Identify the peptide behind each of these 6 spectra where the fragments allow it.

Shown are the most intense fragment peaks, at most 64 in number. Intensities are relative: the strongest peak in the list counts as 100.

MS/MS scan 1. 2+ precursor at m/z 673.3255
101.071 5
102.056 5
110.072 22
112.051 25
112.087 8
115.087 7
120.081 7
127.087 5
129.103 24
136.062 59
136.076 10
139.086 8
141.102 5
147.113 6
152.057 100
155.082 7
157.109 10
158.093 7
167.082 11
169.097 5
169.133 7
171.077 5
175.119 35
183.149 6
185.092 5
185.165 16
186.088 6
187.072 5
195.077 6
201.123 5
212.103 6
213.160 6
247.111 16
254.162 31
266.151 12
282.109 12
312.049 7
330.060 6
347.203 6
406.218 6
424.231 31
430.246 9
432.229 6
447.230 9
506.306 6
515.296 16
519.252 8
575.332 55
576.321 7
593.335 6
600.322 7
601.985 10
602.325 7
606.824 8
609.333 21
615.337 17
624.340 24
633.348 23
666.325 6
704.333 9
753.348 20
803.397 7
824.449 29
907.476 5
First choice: RDRDLDEEAAR
P(correct): 0.50
Close rivals: PGWNRQSSGEAR isolated at M+1 0.10
More than one peptide fits the precursor and some of the fragments.
Fragment assignments for the leading candidate:
  102.056 immonium E
  112.087 immonium R-17
  157.109 y1-18
  158.093 y1-17
  175.119 y1
  803.397 y7

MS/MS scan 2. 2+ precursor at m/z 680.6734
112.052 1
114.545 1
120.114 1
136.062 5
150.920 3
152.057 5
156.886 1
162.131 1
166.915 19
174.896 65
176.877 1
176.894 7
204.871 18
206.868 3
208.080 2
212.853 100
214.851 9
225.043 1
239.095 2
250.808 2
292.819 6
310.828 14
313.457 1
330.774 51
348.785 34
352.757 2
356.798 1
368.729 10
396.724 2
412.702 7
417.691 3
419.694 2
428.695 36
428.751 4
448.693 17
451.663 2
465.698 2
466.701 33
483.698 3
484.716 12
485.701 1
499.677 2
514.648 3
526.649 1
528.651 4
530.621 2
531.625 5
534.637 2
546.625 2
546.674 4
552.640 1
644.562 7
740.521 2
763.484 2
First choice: no reliable match

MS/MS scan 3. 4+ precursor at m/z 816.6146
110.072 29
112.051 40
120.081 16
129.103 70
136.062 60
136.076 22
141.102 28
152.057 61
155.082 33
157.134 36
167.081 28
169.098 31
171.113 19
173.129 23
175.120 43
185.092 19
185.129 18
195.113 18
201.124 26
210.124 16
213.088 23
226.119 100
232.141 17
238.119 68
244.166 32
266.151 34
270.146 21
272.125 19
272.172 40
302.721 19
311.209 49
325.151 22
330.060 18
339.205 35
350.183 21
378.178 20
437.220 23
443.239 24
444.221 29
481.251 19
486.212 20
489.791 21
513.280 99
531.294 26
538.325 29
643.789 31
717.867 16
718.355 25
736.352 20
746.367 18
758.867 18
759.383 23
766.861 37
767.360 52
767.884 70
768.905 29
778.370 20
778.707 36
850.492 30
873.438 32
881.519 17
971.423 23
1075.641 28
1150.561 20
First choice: unassigned

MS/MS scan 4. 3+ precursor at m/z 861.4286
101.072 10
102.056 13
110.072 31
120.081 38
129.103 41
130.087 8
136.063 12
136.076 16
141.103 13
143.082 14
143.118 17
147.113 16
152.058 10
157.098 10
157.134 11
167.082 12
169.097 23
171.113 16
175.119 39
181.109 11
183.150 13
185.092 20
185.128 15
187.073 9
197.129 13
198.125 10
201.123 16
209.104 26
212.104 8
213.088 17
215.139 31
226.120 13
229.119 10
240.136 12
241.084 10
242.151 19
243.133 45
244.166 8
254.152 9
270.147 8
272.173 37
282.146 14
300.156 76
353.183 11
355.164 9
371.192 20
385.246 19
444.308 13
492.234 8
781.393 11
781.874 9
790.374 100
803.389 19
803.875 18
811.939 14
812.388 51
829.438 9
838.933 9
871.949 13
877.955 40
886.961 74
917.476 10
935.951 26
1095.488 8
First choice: IEGIAIDPPSSSSSLLS[+79.9663]SSRLGSGGK
P(correct): 0.25
Close rivals: IEGIAIDPPSSSSSLLSSSRLGS[+79.9663]GGK 0.10; IEGIAIDPPSSSSSLLSS[+79.9663]SRLGSGGK 0.10; IEGIAIDPPSSSSSLLSSS[+79.9663]RLGSGGK 0.05
These differ only in where the modification sits.
Fragment assignments for the leading candidate:
  102.056 immonium E
  129.103 y1-18
  130.087 y1-17
  147.113 y1
  215.139 a2
  242.151 GIA internal
  243.133 b2
  282.146 b3-18
  300.156 b3
  371.192 EGIA internal
  886.961 y19-98^2+
  917.476 y10-98
  935.951 y19^2+

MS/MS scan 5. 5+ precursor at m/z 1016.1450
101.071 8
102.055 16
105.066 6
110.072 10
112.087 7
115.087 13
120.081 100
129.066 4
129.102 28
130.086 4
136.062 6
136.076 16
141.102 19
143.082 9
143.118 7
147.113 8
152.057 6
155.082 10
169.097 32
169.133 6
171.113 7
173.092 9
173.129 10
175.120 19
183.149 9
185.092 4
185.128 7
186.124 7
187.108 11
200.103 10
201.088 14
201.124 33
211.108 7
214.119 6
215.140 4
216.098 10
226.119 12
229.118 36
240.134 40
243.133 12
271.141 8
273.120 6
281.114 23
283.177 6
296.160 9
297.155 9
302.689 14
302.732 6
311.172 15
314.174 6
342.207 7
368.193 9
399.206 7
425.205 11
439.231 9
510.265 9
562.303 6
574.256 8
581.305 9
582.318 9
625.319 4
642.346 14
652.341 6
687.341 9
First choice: not identified

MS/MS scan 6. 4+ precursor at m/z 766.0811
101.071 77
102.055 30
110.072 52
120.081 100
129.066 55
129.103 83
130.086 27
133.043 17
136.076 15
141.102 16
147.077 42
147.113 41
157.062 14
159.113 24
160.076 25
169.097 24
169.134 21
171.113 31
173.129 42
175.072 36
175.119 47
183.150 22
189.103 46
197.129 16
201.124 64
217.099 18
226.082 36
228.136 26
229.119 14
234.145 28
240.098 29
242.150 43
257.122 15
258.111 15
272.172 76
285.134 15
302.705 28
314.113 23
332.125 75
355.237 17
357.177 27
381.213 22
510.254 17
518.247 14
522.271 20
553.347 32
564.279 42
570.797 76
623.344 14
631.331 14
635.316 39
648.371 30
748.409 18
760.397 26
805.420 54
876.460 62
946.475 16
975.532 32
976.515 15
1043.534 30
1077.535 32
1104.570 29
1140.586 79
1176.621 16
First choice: unidentified

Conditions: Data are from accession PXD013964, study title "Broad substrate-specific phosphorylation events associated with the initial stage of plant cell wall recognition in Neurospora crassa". The biological source of the sample is Neurospora crassa. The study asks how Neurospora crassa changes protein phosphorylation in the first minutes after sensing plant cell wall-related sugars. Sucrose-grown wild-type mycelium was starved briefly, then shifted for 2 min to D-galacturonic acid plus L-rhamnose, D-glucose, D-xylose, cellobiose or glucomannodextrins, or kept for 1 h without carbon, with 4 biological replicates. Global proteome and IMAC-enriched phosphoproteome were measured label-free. Mycelia lysed, reduced, alkylated, trypsin digested, C18 desalted; 200 µg peptides enriched for phosphopeptides by Fe3+-NTA IMAC; label-free LC-MS/MS on Q Exactive (HF) for global and phospho-proteome. The protease here was trypsin.